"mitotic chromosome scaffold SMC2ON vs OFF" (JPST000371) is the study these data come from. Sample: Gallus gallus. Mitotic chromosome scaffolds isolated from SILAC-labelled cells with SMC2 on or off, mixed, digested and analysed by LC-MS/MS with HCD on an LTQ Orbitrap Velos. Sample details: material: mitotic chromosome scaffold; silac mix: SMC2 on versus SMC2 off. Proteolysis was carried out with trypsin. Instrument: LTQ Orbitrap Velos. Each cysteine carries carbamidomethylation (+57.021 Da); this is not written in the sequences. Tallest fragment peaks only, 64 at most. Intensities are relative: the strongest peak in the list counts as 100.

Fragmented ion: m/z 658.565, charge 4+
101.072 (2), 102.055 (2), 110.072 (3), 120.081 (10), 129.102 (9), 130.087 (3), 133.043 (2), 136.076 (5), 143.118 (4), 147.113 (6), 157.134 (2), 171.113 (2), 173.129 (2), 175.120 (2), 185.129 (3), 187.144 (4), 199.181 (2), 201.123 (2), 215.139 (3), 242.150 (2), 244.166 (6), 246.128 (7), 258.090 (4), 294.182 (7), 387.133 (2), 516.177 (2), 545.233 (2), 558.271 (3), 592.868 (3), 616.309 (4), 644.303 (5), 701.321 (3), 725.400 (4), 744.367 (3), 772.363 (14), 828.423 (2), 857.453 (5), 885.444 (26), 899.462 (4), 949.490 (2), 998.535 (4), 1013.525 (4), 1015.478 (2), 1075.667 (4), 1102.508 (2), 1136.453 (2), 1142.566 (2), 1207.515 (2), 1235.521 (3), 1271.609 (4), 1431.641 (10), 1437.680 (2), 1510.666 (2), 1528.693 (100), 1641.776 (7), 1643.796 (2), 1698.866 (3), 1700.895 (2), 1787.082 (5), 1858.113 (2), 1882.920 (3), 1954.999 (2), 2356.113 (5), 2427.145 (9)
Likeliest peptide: unidentified